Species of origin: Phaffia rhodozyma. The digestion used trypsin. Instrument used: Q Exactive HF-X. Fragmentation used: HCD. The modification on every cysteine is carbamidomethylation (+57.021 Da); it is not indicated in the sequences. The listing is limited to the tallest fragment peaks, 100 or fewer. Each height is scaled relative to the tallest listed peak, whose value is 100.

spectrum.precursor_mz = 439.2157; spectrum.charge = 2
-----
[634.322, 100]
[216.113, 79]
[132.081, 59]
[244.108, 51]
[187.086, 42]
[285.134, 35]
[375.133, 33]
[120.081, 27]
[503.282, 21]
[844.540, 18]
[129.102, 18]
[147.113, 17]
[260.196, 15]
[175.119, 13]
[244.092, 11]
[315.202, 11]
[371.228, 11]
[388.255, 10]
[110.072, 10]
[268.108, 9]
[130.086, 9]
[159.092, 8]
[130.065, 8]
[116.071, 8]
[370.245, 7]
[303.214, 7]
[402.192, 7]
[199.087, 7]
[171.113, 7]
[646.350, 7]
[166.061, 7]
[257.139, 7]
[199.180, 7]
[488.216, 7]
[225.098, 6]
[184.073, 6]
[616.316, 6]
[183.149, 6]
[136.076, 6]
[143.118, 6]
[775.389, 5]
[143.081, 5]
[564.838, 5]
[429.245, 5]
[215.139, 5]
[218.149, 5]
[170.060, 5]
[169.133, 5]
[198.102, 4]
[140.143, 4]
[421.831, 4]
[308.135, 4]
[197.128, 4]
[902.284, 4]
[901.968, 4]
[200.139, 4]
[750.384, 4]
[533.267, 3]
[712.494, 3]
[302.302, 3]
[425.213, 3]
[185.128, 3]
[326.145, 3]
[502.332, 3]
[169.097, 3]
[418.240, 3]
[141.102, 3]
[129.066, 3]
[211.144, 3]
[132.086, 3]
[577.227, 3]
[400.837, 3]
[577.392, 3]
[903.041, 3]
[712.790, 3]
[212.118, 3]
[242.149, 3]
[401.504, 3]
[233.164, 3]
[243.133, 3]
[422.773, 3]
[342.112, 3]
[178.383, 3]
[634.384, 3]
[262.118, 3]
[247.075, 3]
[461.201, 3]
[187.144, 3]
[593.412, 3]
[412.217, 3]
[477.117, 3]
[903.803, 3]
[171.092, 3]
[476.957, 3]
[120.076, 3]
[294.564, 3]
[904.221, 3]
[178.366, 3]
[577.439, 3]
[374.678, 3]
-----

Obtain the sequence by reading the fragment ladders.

The precursor is at m/z 439.2157, its charge is 2+, and its neutral mass is 876.417 Da.

With water plus a proton (19.018) as the starting point, the y ladder from the C-terminus reads:
y1 147.113: +128.095 = K
y2 260.196: +113.083 = L/I
y3 388.255: +128.059 = Q
y4 503.282: +115.027 = D
y5 634.322: +131.040 = M
Step from the last y ion to MH+: 243.10 = a gap, perhaps D + K, or D + Q, or E + N, or G + W

So far the sequence reads <243.10>MDQLK, with masses in place of the unread parts. I and L are not distinguished.

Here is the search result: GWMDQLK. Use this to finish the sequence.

243.10: GW, 243.101 by calculation
Total: 876.416 Da calculated, 876.417 Da from the precursor.

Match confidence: 0.99
Ions assigned: y1 = 147.113; y2 = 260.196; y3 = 388.255; y4 = 503.282; y5 = 634.322; b2 = 244.108; y1-H2O = 129.102; y1-NH3 = 130.086; y3-H2O = 370.245; y3-NH3 = 371.228; y5-H2O = 616.316; y6-NH3++ = 402.192; a2 = 216.113; int MDQ = 375.133; int MDQL = 488.216; Imm-W = 159.092